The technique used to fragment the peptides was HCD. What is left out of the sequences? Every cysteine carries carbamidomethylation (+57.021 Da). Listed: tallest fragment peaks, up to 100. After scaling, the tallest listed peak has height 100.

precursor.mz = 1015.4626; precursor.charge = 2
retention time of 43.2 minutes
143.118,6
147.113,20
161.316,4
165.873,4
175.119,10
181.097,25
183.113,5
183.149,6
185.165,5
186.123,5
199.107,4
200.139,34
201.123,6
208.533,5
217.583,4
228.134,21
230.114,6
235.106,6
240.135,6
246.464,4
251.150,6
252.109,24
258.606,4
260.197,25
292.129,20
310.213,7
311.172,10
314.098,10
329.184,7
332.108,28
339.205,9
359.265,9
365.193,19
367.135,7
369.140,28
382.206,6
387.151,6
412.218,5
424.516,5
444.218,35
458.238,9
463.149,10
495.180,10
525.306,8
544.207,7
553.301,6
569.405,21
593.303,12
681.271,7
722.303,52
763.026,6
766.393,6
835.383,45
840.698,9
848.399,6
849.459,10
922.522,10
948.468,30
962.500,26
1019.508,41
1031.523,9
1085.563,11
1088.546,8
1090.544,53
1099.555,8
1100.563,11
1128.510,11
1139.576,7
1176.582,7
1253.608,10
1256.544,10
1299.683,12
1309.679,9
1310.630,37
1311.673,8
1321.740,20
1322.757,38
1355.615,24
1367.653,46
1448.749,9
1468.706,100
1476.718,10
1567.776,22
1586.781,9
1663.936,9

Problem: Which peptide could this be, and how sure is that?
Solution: {"ESDMVTGGYAALINLCCR": "confident"}

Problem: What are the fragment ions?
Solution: 175.12 -> y1, 495.18 -> y3, 722.30 -> y5, 835.38 -> y6, 948.47 -> y7, 1019.51 -> y8, 1090.54 -> y9, 1253.61 -> y10, 1310.63 -> y11, 1367.65 -> y12, 1468.71 -> y13, 1567.78 -> y14, 332.11 -> b3, 463.15 -> b4, 314.10 -> b3-18, 544.21 -> b5-18, 292.13 -> internal-GYA

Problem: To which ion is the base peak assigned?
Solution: m/z 1468.706 is identified as y13, representing the last 13 residues (TGGYAALINLCCR), charge 1+.

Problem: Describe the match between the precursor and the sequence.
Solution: m/z (calc) = 1015.4606; error = +1.9 ppm.